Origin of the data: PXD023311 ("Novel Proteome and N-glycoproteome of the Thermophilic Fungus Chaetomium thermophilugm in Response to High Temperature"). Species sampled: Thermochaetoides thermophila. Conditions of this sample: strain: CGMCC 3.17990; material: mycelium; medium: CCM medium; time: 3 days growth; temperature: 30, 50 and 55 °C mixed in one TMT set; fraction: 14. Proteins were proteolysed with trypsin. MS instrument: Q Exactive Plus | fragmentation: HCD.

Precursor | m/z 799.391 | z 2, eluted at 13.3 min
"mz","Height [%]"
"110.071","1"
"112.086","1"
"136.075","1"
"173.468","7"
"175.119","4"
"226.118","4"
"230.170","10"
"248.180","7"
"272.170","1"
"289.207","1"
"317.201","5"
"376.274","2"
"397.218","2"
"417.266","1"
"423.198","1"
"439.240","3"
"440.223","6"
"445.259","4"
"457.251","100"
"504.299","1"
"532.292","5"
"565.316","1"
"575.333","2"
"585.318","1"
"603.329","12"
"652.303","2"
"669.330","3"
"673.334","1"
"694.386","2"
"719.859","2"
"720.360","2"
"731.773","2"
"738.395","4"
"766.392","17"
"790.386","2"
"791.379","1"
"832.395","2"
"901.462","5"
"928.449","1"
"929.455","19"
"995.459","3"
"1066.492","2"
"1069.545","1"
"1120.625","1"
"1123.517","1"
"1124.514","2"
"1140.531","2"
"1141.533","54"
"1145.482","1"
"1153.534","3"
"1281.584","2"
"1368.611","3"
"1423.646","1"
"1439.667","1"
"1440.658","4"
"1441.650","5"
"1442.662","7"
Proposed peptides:
  (tmt)-SQSAYYPDPQGR - 99%
Elemental formula: C67[13C]4H105N18[15N]O23; Theoretical neutral mass: 1596.7735 Da; Source protein: SH3b domain-containing protein (CTHT_0064900, G0SG36); Location: 132-143; Protein's organism: Chaetomium thermophilum; Measured neutral mass: 1596.767 Da; Termini: one end was not made by the enzyme; Residues whose order the peaks leave open: P7-D8, P9-G11
Peak assignments: 112.086 [R-NH3 immonium]; 136.075 [Y immonium]; 175.119 [y1+]; 226.118 [internal-PQ]; 230.170 [whole tag]; 289.207 [a1+]; 317.201 [b1+]; 417.266 [a2+]; 439.240 [y4-H2O+]; 440.223 [y4-NH3+]; 445.259 [b2+]; 457.251 [y4+]; 504.299 [a3+]; 532.292 [b3+]; 575.333 [a4+]; 585.318 [b4-H2O+]; 603.329 [b4+]; 652.303 [y6-NH3+]; 669.330 [y6+]; 738.395 [a5+]; 766.392 [b5+]; 790.386 [prec-H2O++]; 832.395 [y7+]; 901.462 [a6+]; 929.455 [b6+]; 995.459 [y8+]; 1066.492 [y9+]; 1123.517 [b8-H2O+]; 1124.514 [b8-NH3+]; 1141.533 [b8+]; 1153.534 [y10+]; 1281.584 [y11+]